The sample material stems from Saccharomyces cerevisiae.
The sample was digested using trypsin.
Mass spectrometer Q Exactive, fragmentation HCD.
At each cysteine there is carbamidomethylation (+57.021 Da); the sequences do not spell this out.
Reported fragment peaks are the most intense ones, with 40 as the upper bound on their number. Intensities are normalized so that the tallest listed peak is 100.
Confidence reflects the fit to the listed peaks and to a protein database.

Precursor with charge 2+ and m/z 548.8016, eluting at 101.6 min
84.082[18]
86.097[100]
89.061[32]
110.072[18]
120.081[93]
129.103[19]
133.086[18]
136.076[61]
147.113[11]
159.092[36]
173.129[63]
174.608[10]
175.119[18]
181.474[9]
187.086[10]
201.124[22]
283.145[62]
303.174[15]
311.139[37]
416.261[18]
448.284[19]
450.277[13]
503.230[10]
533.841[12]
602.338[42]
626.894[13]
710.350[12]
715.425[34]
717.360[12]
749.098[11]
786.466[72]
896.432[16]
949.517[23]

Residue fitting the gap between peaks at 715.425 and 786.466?
With a residue mass of 71.037, alanine (A) matches the gap of 71.041.

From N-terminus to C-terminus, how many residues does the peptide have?
Length: 8 residues.

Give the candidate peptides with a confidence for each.
  FYALWLQR (secure)

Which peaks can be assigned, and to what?
86.097: immonium L/I | 120.081: immonium F | 136.076: immonium Y | 159.092: immonium W | 175.119: y1 | 283.145: a2 | 303.174: y2 | 311.139: b2 | 416.261: y3 | 602.338: y4 | 715.425: y5 | 786.466: y6 | 949.517: y7

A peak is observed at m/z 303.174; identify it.
m/z 303.174: y2, the last 2 residues (QR), charge 1+.

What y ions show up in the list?
y1, y2, y3, y4, y5, y6 and y7.

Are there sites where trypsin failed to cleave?
Zero.